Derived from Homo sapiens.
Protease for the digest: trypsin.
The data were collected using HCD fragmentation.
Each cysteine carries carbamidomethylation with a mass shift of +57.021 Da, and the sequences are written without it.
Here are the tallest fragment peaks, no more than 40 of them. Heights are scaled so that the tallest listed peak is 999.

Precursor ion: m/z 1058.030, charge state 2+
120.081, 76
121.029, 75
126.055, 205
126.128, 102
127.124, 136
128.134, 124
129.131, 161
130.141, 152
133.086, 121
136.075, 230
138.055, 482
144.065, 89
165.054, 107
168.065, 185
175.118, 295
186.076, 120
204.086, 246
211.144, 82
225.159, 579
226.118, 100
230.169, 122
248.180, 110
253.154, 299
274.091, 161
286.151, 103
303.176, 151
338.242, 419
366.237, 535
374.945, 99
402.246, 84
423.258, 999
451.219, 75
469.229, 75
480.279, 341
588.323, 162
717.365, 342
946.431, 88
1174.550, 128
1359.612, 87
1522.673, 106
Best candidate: (+42.01)-IIPGGIYNADLNDEWVQR
How sure: highly likely, 95%
Other contenders: (+42.01)-IPIGGIYNADLNDEWVQR [less likely, 5%]
Modified residues: acetylation on the N-terminus; Calculated monoisotopic mass: 2114.0433 Da; Bond coverage: 12 of 17; Observed mass: 2114.045 Da; Stretches of unproven order: I1-P3, N8-A9, D10-L11, N12-D13
Fragment annotation (first sequence): 175.12 = y(1), 303.18 = y(2), 402.25 = y(3), 588.32 = y(4), 717.37 = y(5), 946.43 = y(7), 1174.55 = y(9), 1359.61 = y(11), 1522.67 = y(12), 366.24 = b(3), 423.26 = b(4), 480.28 = b(5), 286.15 = y(2)-17, 338.24 = a(3), 211.14 = IP internal, 136.08 = immonium Y